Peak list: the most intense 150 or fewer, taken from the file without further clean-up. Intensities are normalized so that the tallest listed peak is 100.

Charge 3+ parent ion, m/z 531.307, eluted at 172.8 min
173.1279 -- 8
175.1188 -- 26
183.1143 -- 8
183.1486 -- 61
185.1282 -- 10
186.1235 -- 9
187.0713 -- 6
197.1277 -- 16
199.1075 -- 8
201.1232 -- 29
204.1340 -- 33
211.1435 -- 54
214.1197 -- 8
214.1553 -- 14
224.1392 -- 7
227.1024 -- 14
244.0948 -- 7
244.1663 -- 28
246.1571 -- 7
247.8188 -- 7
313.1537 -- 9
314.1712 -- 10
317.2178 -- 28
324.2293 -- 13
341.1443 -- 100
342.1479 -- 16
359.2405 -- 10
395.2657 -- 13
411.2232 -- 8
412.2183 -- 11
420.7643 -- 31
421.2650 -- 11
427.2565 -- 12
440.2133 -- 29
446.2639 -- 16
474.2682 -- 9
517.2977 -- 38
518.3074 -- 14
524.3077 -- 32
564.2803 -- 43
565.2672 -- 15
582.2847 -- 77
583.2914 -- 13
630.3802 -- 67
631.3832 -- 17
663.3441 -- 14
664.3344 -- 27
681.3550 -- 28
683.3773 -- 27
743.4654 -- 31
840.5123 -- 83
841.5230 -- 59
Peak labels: y2 at 204.13 | y3 at 317.22 | y4 at 446.26 | y5 at 517.30 | y6 at 630.38 | y7 at 743.47 | y8 at 840.51 | y8++ at 420.76 | b5 at 582.28 | b6 at 681.36 | y2-H2O at 186.12 | b2-H2O at 224.14 | b5-H2O at 564.28 | b6-H2O at 663.34 | b6-NH3 at 664.33 | a2 at 214.16 | int LP-CO at 183.15 | int IA at 185.13 | int PE-CO at 199.11 | int LP at 211.14 | int NV at 214.12 | int PE at 227.10 | int EN at 244.09 | int IAE at 314.17 | int PLI at 324.23 | int PEN at 341.14 | int APLI at 395.27 | int LIAE at 427.26 | int PENV at 440.21 | int PLIAE at 524.31 | int PEN isotope at 342.15 | y8++ isotope at 421.27 | b5 isotope at 583.29 | y6 isotope at 631.38 | y8 isotope at 841.52
Sequence: QLPENVAPLIAELGK [near certain, 99%]
Modifications: none
Formula: C72H122N18O22
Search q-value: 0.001
Source protein: Electron transfer flavoprotein subunit alpha (etfA, Q9HZP7)
Residues: 68-82
Species: Pseudomonas aeruginosa
Measured neutral mass: 1590.899 Da
Cleavage: one end was not made by the enzyme
Stretches of unproven order: Q1-N5, G14-K15

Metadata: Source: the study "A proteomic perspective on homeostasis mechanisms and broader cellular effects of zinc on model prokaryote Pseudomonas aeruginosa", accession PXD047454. Sample: Pseudomonas aeruginosa PAO1. Cell pellets lysed in HEPES/SDS, benzonase, DTT/iodoacetamide, magnetic bead (SP3-like) clean-up, trypsin digestion; C18 nanoLC 240-min gradient on Q Exactive, DDA top10 and DIA 24 m/z windows. Conditions of this sample: material: cells; medium: M9 minimal medium; time: 16 h (mid-log phase). The peptides result from digestion with trypsin. Instrument used: Q Exactive.